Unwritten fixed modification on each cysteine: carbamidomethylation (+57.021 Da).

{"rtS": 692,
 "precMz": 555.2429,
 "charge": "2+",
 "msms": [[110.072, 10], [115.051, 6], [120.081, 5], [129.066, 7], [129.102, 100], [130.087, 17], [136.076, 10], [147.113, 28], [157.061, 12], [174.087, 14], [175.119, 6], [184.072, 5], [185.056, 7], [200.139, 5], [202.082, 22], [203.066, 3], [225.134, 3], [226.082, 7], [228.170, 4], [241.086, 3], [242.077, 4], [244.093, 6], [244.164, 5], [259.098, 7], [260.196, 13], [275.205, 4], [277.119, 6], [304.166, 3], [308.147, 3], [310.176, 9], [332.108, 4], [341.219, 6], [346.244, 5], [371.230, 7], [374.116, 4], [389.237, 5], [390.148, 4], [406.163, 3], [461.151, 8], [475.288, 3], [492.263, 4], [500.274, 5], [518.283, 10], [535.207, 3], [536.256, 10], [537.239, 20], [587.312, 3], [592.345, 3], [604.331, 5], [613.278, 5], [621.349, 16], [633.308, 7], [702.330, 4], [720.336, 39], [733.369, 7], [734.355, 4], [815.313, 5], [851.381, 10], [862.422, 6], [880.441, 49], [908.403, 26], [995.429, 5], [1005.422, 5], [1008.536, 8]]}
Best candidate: NSGMSDEELK
How sure: near certain
Chemical formula: C43H72N12O20S
Backbone bonds with an ion: 9 of 9
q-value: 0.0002
Protein: Uncharacterized protein LOC411417 isoform X2 (LOC411417, A0A7M7GPU6)
Measured neutral mass: 1108.471 Da
Peak labels: y1-H2O 129.102, y1-NH3 130.087, y1 147.113, a2 174.087, b2-H2O 184.072, b2-NH3 185.056, b2 202.082, b3-NH3 242.077, y2 260.196, internal-SDE 332.108, y3-H2O 371.230, internal-DEE 374.116, y3 389.237, b4 390.148, internal-SDEE 461.151, y4-H2O 500.274, y4 518.283, y5 633.308, y6-H2O 702.330, y6 720.336, y7 851.381, y8 908.403, y9 995.429

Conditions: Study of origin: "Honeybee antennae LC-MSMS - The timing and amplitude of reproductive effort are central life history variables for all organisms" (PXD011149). Source organism: Apis mellifera. Nurse bee antennae homogenized in liquid nitrogen, urea/thiourea/CHAPS lysis, trypsin digestion, high pH reversed-phase fractionation into 7 fractions; nano-LC-MS/MS on Q Exactive HF with EASY-nLC 1200; label-free quantification in PEAKS. Proteins were proteolysed with trypsin.